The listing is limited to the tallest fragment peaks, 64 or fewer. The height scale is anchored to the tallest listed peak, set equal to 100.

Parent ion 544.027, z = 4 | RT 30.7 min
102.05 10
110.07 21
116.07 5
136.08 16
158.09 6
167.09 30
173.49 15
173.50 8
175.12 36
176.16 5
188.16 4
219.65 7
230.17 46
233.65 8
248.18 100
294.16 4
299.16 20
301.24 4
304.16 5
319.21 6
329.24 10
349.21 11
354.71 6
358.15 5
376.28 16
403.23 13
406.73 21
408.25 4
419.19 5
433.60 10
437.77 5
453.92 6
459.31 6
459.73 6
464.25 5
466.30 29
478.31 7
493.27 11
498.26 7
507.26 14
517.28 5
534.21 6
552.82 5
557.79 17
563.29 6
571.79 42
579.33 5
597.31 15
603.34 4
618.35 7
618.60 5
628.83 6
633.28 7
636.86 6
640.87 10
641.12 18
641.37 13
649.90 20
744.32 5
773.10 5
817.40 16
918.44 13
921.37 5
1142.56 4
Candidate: (tmt)-RPVDDGGSEITGYH(cam)VER 0.90
Formula: C89[13C]4H146N27[15N]O32
Theoretical neutral mass: 2172.0762 Da
Bonds covered: 10 of 16
Measured neutral mass: 2172.079 Da
Residues the ladder does not order: R1-D4, G6-S8, G12-Y13
Interpreted peaks:
102.05 10 imm E
110.07 21 imm H
116.07 5 n/a
136.08 16 imm Y
158.09 6 y1-NH3
167.09 30 n/a
173.49 15 n/a
173.50 8 n/a
175.12 36 y1
176.16 5 n/a
188.16 4 n/a
219.65 7 n/a
230.17 46 tag ion
233.65 8 b2-NH3²⁺
248.18 100 n/a
294.16 4 n/a
299.16 20 y4²⁺
301.24 4 n/a
304.16 5 y2
319.21 6 n/a
329.24 10 n/a
349.21 11 b4²⁺
354.71 6 n/a
358.15 5 n/a
376.28 16 n/a
403.23 13 y3
406.73 21 b5²⁺
408.25 4 n/a
419.19 5 n/a
433.60 10 n/a
437.77 5 n/a
453.92 6 n/a
459.31 6 n/a
459.73 6 y7²⁺
464.25 5 n/a
466.30 29 b2-NH3
478.31 7 n/a
493.27 11 n/a
498.26 7 b8-H2O²⁺
507.26 14 b8²⁺
517.28 5 n/a
534.21 6 n/a
552.82 5 n/a
557.79 17 n/a
563.29 6 n/a
571.79 42 b9²⁺
579.33 5 n/a
597.31 15 y4
603.34 4 n/a
618.35 7 n/a
618.60 5 n/a
628.83 6 n/a
633.28 7 n/a
636.86 6 n/a
640.87 10 n/a
641.12 18 n/a
641.37 13 n/a
649.90 20 n/a
744.32 5 n/a
773.10 5 n/a
817.40 16 y6
918.44 13 y7
921.37 5 n/a
1142.56 4 b9

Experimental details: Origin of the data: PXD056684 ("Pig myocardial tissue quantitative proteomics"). The sample was prepared from Sus scrofa domesticus. The study asks how low cumulative doses of doxorubicin affect the myocardium of pigs with pre-existing left ventricular pressure overload from aortic banding. Sixteen pigs were split into control, doxorubicin, banding and banding plus doxorubicin groups, and the heart tissue was analysed by TMT10plex quantitative proteomics, with groups mixed within each multiplex run. Protease used: trypsin. Fragmentation by HCD; spectra measured on Orbitrap Fusion.